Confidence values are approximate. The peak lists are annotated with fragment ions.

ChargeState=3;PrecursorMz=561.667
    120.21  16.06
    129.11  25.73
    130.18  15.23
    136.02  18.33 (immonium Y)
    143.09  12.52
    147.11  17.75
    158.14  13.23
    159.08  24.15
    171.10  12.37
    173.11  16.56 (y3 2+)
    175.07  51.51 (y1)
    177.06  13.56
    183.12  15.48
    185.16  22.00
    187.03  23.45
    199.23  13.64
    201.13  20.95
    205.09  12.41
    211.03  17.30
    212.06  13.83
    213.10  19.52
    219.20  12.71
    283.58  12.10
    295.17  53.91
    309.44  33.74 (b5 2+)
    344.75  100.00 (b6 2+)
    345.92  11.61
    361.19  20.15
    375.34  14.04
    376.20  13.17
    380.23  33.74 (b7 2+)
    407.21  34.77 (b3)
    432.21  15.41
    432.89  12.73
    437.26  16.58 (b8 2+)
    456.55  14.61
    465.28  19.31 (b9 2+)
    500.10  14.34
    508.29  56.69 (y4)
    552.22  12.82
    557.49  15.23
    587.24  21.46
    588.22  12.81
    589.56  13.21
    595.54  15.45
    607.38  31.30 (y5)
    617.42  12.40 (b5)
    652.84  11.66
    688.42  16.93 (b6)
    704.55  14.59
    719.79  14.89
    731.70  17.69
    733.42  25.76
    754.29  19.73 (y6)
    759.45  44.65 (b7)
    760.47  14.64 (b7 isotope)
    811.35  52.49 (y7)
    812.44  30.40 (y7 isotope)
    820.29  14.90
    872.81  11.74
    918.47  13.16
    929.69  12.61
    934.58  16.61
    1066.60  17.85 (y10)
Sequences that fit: {"LRHPLAALGFVYGLR": 0.99}
Bond coverage: 10 of 14
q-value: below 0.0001
Residues the ladder does not order: L1-H3, P4-L5, G13-L14

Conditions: This one is from Mycolicibacterium smegmatis. The enzyme used for digestion was trypsin. Instrument: Orbitrap Fusion. The fragment scans are low resolution (about ±0.5 m/z).